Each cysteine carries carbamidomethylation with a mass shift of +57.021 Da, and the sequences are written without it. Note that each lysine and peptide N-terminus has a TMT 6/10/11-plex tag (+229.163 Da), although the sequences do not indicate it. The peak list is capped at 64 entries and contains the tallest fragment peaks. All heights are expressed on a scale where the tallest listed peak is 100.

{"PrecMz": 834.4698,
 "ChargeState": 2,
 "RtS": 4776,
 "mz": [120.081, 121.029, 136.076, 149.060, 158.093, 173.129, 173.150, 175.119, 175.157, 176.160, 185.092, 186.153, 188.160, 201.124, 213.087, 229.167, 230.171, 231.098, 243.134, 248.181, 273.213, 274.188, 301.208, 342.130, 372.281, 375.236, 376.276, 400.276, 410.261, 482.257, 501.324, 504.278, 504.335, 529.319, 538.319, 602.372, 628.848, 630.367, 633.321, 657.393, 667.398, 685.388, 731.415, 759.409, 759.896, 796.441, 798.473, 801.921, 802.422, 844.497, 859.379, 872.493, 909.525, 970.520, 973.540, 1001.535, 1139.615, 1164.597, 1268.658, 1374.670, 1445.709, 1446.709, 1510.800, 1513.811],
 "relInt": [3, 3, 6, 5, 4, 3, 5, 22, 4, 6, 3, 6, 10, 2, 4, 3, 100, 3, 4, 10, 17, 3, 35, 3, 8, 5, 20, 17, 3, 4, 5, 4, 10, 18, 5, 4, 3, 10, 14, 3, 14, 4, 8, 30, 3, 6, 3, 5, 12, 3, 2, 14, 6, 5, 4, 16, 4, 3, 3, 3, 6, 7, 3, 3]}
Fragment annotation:
  136.076 imm Y
  213.087 int. ET-H2O
  230.171 whole tag
  231.098 int. ET
  243.134 int. EL
  273.213 a1
  301.208 b1
  372.281 a2
  376.276 y1
  400.276 b2
  501.324 a3
  504.335 y2
  529.319 b3
  602.372 a4
  630.367 b4
  667.398 y3
  731.415 a5
  759.409 b5
  796.441 y4
  844.497 a6
  872.493 b6
  909.525 y5
  973.540 a7
  1001.535 b7
  1139.615 y7
  1164.597 b8
  1268.658 y8
Best match: AVETELEYQK 0.99
Mods: only the fixed ones
Molecular formula: C69[13C]8H124N14[15N]2O24
Calculated monoisotopic mass: 1666.9183 Da
Precursor mass error: +4.0 ppm
Bond coverage: 9 of 9
From protein: Disheveled-associated activator of morphogenesis 1 (Daam1, Q8BPM0)
Precursor neutral mass: 1666.925 Da
Order taken from the database: none

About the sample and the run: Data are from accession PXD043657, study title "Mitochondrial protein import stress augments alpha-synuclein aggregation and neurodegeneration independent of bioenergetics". The sample was prepared from Mus musculus. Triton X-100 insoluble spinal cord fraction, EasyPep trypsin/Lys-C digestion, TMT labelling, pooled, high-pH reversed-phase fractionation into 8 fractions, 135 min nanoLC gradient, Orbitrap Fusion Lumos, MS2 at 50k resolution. Conditions of this sample: material: spinal cord, Triton X-100 insoluble fraction; extract: 0.5% Triton X-100 insoluble fraction. The digesting enzyme was trypsin. Spectra were acquired on Orbitrap Fusion Lumos.